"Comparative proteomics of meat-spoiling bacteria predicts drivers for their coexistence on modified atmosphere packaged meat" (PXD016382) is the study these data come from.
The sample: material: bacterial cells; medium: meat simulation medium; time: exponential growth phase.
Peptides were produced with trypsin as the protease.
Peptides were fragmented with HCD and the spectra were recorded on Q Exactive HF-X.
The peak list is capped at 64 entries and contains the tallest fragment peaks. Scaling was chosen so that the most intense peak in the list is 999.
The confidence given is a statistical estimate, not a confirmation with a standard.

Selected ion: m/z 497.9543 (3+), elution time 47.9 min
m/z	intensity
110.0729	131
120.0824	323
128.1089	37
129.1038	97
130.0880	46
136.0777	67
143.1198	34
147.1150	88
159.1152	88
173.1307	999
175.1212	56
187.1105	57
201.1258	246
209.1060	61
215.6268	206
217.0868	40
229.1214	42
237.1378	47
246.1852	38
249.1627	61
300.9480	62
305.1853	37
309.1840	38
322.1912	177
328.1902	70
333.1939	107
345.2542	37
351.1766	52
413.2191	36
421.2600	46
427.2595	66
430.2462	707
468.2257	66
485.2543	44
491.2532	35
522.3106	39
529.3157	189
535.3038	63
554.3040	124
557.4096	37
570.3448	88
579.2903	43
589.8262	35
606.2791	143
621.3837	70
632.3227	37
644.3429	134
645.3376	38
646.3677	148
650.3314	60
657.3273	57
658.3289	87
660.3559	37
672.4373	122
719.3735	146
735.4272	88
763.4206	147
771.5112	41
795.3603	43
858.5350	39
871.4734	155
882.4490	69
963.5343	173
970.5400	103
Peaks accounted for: 175.12 y1 +R; 333.19 y3 +TG; 430.25 y4 +P; 215.63 y4^2+; 529.32 y5 +V; 644.34 y6 +D; 871.47 y8 +NI; 970.54 y9 +V; 554.30 y10^2+ +H; 589.83 y11^2+ +A; 646.37 y12^2+ +L; 201.13 b2 +SI; 522.31 b5 +LAH; 621.38 b6 +V; 735.43 b7 +N; 963.53 b9 +ID; 413.22 y4-NH3; 173.13 a2; 209.11 int(AH); 229.12 int(ID); 237.14 int(HV); 322.19 int(LAH); 328.19 int(IDV); 421.26 int(LAHV); 110.07 Imm-H
Match: SILAHVNIDVPTGR, high, 99%
PTMs: none
Chemical formula: C65H110N20O20
Precursor mass error: +13.8 ppm
Explained intensity: 61%
Bond coverage: 11 of 13
Source protein: ATP-binding cassette domain-containing protein (KII88_09520, A0AB35G1V7)
Residues: 17-30
Order not fixed by the main ion series: S1-I2, T12-G13